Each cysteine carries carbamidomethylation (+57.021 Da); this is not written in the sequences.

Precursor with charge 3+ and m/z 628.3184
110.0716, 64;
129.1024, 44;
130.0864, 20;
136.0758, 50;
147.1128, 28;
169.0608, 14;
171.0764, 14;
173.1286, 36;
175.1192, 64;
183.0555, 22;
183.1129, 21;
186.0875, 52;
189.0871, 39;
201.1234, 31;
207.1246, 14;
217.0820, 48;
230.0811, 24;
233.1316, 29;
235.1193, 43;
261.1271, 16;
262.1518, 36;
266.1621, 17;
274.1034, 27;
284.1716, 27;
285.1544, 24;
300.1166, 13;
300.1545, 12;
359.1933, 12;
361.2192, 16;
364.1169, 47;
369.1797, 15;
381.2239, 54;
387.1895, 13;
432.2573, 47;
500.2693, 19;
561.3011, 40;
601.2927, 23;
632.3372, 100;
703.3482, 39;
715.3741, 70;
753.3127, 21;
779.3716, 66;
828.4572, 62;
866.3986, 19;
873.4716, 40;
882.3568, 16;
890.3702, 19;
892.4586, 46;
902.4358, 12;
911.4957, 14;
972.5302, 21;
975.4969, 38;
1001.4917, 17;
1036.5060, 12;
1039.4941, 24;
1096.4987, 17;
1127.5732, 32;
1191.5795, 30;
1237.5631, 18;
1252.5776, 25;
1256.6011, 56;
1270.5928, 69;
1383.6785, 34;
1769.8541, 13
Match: LSEGLIGPDDRPDHPHK (99%)
Modifications: none
Formula: C81H127N25O27
Precursor error: +0.0 ppm
Intensity explained: 29%
Taxon: Spodoptera frugiperda
Measured neutral mass: 1881.933 Da
Residues the ladder does not order: E3-G4, G7-D9, D10-H14
Identified fragments: {"y1": 147.1128, "y2": 284.1716, "y3": 381.2239, "y8": 1001.4917, "y11": 1270.5928, "y12": 1383.6785, "y16": 1769.8541, "b2": 201.1234, "b4": 387.1895, "b5": 500.2693, "y1-H2O": 129.1024, "y1-NH3": 130.0864, "y2-H2O": 266.1621, "y11-H2O": 1252.5776, "b2-H2O": 183.1129, "b4-H2O": 369.1797, "a2": 173.1286, "a4": 359.1933, "int SEG": 274.1034, "int EGL": 300.1545, "immonium H": 110.0716}

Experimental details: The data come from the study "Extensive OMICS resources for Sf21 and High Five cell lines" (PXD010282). Organisms in this study: Spodoptera frugiperda and Trichoplusia ni. Experimental condition: strain: Sf21; material: cells; extract: tryptic peptides, high pH reversed-phase prefractionated; method: MaxQuant Andromeda peak list, HCD FTMS. The peptides come from proteins digested with trypsin. Where isotope peaks gave a fragment's charge, it was converted to its singly charged m/z.